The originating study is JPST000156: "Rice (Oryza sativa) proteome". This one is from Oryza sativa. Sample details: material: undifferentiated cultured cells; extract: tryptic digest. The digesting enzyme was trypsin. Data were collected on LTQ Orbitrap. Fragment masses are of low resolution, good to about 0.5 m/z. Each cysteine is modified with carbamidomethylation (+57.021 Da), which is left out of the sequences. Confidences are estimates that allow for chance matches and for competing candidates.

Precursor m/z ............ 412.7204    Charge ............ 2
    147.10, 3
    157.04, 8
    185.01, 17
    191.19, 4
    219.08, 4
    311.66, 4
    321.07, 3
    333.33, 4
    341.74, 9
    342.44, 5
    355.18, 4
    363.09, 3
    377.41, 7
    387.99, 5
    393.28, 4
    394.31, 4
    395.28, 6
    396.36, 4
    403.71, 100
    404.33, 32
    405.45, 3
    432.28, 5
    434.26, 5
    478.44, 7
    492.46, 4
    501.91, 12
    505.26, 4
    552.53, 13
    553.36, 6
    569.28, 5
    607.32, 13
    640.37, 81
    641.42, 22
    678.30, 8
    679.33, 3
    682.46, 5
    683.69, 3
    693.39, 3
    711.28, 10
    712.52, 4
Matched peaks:
y1 147.10
y3 393.28
y5 640.37
y6 711.28
b2 185.01
b4 432.28
b6 678.30
y6-H2O 693.39
a2 157.04
prec-H2O++ 403.71
y5 iso1 641.42
b6 iso1 679.33
Peptide call: LASCFVK (confidence 98%)
PTMs: only the fixed ones | Formula: C37H61N9O10S | Mass error: +0.0 ppm | Explained intensity: 59% | Bonds covered: 4 of 6 | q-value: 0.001 | From protein: Os01g0169500 protein (Os01g0169500, Q0JQD0) | Location: 114-120